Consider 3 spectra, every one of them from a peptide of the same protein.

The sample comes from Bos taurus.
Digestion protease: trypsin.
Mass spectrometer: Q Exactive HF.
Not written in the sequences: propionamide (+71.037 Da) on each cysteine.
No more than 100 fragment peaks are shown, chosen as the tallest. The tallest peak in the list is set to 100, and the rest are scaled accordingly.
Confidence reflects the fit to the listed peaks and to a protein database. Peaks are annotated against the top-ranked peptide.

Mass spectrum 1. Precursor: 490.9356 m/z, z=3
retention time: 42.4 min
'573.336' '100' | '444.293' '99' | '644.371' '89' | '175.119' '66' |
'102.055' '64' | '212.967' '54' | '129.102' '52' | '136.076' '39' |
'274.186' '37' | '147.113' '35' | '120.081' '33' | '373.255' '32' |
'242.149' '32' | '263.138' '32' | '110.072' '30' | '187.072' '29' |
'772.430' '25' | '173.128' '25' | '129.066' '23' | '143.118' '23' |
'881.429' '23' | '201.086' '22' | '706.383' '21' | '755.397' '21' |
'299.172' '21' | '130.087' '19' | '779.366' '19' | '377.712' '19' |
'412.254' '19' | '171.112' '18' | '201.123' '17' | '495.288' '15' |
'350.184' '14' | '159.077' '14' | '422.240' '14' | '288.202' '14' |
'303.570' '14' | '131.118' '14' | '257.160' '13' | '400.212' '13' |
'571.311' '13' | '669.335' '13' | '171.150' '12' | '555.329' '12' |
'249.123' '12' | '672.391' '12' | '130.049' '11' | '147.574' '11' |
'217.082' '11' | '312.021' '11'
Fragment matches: y1 +R at 175.119, y2 +V at 274.186, y3 +V at 373.255, y4 +A at 444.293, y5 +E at 573.336, y6 +A at 644.371, y7 +Q at 772.430, b2 +IQ at 242.149, b3 +G at 299.172, b4 +L at 412.254, y2-NH3 at 257.160, y5-H2O at 555.329, y7-NH3 at 755.397, y7-H2O++ at 377.712, b5-H2O at 495.288, b9-NH3 at 881.429, GL-CO internal at 143.118, TG internal at 159.077, GL internal at 171.112, GE internal at 187.072, AE internal at 201.086, immonium E at 102.055
Proposed sequence: IQGLTGEQAEAVVR 99%

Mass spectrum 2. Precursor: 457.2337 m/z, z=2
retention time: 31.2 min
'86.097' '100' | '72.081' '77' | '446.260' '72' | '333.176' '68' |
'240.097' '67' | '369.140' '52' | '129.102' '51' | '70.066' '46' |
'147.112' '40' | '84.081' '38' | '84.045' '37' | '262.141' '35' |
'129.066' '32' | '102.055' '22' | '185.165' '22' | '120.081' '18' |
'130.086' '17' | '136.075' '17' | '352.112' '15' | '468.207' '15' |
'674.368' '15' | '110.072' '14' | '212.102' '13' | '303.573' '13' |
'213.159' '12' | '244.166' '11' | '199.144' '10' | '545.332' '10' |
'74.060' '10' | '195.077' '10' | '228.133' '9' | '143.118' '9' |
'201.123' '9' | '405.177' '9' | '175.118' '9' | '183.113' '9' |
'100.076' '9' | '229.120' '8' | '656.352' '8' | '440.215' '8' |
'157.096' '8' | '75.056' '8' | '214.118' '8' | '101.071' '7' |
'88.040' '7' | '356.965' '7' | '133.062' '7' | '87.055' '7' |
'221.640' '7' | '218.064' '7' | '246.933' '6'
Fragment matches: y1 +K at 147.112, y2 +D at 262.141, y3 +A at 333.176, y4 +I at 446.260, y5 +V at 545.332, y6 +E at 674.368, b2 +[Gln->pyro-Glu]-QQ at 240.097, b3 +E at 369.140, b4 +V at 468.207, y1-H2O at 129.102, y1-NH3 at 130.086, b3-NH3 at 352.112, a1 at 84.045, a2 at 212.102, a4 at 440.215, VI-CO internal at 185.165, EV-CO internal at 201.123, VI internal at 213.159, EV internal at 229.120, immonium V at 72.081, immonium K-NH3 at 84.081, immonium L/I at 86.097, immonium D at 88.040, immonium Q at 101.071, immonium E at 102.055
Proposed sequence: [Gln->pyro-Glu]-QQEVIADK 99%

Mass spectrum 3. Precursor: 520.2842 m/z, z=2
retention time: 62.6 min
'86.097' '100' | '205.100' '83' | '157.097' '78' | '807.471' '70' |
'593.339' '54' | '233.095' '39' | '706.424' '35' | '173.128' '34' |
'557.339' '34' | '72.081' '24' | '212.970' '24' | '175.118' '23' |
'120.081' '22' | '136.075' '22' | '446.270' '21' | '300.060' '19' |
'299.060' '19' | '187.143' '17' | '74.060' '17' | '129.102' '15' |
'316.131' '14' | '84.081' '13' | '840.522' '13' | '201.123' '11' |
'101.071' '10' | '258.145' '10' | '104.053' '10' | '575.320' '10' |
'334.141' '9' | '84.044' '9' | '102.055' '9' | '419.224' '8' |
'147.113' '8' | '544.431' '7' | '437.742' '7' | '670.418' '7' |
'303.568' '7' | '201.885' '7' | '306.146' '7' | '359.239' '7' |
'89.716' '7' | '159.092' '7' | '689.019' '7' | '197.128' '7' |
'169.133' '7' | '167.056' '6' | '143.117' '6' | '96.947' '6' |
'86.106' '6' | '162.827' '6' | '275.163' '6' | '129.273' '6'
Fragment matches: y1 +R at 175.118, y3 +AL at 359.239, y4 +S at 446.270, y5 +F at 593.339, y6 +L at 706.424, y7 +T at 807.471, b2 +TM at 233.095, b3 +T at 334.141, b3-H2O at 316.131, a1 at 74.060, a2 at 205.100, a3 at 306.146, immonium L/I at 86.097, immonium M at 104.053, immonium F at 120.081
Proposed sequence: TMTLFSALR 99%

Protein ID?
Cytoplasmic dynein 1 heavy chain 1 (DYNC1H1, E1BDX8).